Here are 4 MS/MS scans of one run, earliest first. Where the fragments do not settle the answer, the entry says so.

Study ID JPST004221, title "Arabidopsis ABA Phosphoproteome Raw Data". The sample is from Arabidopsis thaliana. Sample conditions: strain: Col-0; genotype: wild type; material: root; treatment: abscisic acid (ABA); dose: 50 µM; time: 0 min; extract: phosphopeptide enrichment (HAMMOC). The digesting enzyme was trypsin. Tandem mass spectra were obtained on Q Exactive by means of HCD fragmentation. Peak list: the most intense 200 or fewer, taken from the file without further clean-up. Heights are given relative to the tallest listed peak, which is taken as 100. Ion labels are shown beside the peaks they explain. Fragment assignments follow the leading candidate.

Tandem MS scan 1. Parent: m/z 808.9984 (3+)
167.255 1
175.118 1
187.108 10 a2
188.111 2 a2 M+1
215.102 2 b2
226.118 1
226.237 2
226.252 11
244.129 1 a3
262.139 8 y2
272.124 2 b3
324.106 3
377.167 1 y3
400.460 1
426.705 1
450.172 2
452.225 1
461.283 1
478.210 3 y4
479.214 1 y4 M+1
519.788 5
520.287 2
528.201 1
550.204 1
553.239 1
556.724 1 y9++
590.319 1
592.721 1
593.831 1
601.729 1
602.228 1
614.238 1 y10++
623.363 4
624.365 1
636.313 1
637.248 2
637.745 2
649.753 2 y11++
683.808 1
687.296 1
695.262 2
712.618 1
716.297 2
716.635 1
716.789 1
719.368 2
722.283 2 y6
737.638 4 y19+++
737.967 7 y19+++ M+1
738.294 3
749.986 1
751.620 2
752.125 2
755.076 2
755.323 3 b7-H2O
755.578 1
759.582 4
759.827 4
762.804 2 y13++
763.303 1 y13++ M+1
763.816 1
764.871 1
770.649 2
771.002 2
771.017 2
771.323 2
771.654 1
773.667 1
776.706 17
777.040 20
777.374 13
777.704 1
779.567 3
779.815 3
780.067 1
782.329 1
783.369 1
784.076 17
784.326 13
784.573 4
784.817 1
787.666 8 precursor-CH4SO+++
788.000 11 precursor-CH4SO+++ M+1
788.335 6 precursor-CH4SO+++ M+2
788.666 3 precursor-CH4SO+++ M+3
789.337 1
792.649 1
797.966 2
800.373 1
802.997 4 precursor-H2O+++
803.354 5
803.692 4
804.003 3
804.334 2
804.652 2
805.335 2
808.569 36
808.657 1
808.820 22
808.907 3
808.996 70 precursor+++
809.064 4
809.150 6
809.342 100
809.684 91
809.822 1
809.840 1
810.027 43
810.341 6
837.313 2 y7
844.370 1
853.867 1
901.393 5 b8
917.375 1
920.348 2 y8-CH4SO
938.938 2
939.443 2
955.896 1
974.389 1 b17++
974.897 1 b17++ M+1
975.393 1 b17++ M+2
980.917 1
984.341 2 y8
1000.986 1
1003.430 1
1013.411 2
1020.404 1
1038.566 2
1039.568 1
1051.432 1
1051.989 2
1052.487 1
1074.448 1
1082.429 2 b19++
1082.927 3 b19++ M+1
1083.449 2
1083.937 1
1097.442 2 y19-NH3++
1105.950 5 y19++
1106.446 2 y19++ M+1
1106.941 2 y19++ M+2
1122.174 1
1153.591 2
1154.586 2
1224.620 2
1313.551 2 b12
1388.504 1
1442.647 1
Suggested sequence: DVGEDKEQPEADKM[Oxidation]DEDTDDK [firm]
Calculated monoisotopic mass: 2423.9758 Da
Bond coverage: 12 of 20
Residues whose order the peaks leave open: D1-V2, E4-Q8, P9-E10, E16-D17, D20-K21

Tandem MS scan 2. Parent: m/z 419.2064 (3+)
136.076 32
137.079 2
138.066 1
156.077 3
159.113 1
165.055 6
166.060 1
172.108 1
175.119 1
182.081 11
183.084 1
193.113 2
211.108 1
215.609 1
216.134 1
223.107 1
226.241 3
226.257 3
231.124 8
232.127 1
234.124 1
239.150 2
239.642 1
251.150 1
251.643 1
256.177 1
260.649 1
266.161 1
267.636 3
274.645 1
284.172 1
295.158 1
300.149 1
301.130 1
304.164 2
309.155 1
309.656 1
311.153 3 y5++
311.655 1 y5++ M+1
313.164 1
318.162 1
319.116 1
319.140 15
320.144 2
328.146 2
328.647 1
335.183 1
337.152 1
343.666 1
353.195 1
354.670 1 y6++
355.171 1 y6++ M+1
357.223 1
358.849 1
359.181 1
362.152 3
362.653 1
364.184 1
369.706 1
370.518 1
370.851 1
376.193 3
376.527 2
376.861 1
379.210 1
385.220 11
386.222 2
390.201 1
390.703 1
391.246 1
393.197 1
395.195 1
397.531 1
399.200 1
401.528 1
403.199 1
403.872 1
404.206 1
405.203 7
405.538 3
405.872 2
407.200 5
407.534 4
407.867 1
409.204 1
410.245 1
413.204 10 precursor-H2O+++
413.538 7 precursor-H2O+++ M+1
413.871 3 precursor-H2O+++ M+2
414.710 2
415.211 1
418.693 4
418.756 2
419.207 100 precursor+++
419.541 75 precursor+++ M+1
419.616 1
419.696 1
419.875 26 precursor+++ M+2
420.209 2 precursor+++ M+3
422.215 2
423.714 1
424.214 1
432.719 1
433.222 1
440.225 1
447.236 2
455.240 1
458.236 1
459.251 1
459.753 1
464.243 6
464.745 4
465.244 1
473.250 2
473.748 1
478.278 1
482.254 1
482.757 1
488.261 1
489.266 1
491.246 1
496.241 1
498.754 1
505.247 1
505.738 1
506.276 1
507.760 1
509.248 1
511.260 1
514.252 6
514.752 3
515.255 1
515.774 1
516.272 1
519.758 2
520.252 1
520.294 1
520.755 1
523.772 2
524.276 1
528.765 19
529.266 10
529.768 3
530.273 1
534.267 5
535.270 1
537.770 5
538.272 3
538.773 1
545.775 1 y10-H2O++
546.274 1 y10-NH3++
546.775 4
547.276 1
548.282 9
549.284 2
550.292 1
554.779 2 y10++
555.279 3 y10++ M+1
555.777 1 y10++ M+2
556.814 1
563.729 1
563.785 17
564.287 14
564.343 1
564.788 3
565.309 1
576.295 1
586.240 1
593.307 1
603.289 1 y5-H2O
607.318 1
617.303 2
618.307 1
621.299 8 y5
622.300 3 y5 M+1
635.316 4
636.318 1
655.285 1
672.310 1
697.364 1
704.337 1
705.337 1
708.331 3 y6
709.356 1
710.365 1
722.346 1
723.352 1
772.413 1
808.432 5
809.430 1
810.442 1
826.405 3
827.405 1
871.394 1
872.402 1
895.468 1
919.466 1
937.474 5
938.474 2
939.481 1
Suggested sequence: M[Oxidation]SSLLSPVT[Phospho]PK [fair]

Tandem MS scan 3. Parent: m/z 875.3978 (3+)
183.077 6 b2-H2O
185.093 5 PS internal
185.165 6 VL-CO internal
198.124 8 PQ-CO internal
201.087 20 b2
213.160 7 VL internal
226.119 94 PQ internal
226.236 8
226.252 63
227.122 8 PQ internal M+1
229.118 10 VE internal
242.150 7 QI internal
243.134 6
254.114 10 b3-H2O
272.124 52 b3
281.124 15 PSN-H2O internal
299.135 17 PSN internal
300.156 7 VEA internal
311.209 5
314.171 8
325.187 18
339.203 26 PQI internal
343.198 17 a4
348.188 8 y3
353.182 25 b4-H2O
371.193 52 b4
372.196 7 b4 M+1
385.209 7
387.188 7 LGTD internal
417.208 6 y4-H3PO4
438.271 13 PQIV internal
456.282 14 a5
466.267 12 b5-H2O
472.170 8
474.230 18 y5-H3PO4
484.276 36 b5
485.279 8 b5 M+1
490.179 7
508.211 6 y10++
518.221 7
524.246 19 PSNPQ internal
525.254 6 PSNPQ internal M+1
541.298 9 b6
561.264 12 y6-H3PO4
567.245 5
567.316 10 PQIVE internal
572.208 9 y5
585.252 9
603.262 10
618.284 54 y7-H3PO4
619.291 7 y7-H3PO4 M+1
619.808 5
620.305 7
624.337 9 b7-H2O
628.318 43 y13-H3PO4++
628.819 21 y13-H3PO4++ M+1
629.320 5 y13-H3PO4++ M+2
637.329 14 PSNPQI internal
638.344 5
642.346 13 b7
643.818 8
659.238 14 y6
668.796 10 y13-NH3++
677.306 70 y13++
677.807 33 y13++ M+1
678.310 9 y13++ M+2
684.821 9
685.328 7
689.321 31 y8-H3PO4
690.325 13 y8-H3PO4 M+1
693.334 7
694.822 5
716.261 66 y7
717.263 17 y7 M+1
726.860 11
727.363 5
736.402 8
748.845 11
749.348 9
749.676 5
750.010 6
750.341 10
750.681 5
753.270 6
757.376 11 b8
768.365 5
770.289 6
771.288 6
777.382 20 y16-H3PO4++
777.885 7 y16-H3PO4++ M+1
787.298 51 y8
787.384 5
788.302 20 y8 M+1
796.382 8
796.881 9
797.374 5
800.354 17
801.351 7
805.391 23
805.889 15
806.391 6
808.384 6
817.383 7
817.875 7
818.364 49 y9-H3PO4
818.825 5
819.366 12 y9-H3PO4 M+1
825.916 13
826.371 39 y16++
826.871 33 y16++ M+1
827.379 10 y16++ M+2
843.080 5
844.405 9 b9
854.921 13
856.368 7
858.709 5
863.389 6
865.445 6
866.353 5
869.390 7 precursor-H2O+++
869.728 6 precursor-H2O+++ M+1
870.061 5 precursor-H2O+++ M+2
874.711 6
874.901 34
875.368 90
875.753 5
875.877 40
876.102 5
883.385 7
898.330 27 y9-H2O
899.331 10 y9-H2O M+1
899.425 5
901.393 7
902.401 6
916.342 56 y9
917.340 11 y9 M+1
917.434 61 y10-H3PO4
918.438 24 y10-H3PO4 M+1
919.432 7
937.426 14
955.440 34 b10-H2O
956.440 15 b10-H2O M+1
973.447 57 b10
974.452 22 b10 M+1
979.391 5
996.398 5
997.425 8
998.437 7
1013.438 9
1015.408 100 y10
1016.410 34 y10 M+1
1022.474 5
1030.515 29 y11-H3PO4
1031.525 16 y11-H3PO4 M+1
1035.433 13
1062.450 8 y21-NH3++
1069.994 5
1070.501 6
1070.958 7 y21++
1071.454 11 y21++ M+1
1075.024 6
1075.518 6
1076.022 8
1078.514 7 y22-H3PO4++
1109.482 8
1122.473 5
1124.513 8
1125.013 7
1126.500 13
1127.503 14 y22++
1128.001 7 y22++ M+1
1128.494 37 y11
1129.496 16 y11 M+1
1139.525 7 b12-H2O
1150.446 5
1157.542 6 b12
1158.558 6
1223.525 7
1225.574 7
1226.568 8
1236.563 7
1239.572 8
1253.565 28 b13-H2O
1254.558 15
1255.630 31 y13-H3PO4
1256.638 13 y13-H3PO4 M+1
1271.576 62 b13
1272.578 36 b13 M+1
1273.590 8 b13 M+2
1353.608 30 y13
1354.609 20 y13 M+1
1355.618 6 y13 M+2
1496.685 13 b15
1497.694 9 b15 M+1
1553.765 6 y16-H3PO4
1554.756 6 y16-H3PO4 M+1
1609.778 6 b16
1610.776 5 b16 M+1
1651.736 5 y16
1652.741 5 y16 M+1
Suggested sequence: EAAVLGTDSEPSNPQIVEAGSGS[Phospho]NSK [fair]; alternatively EAAVLGTDSEPSNPQIVEAGSGSNS[Phospho]K [speculative]
Positional isomers that this scan does not fully resolve.

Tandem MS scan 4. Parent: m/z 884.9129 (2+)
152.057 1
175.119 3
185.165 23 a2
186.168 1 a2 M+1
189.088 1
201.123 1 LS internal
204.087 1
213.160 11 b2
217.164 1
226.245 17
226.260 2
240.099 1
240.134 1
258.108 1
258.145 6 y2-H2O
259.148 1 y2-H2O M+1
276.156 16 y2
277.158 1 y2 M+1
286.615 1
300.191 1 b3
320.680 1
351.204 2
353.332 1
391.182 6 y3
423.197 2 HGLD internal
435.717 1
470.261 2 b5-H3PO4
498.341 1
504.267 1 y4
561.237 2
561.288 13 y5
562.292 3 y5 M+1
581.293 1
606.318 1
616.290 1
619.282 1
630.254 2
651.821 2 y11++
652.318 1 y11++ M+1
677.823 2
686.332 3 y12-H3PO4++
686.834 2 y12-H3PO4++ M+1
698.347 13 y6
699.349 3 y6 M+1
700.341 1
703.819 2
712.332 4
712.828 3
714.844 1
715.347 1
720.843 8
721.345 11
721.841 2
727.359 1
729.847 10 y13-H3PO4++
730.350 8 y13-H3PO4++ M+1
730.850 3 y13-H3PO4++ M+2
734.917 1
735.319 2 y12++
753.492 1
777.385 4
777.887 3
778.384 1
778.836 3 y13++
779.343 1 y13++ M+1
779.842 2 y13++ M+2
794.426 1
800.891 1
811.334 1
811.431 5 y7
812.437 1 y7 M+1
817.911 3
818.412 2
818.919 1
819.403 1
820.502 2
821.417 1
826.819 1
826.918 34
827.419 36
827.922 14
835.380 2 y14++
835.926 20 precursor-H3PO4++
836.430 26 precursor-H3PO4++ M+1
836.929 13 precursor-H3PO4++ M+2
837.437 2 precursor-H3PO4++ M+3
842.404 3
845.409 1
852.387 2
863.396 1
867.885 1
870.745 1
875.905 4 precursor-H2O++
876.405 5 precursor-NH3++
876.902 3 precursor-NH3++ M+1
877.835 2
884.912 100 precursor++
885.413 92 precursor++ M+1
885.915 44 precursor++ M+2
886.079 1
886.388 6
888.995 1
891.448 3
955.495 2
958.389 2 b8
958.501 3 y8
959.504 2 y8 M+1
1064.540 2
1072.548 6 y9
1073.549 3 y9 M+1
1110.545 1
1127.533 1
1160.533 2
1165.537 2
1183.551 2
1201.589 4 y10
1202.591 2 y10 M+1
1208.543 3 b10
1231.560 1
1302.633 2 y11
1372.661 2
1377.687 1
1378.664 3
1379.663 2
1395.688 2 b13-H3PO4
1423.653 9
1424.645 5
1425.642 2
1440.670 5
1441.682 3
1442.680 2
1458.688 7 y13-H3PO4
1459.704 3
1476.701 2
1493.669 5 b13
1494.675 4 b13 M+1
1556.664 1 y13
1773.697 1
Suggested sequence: VLSS[Phospho]TENFIHGLDEK [firm]
Calculated monoisotopic mass: 1767.8080 Da
Bond coverage: 13 of 14
Residues whose order the peaks leave open: E14-K15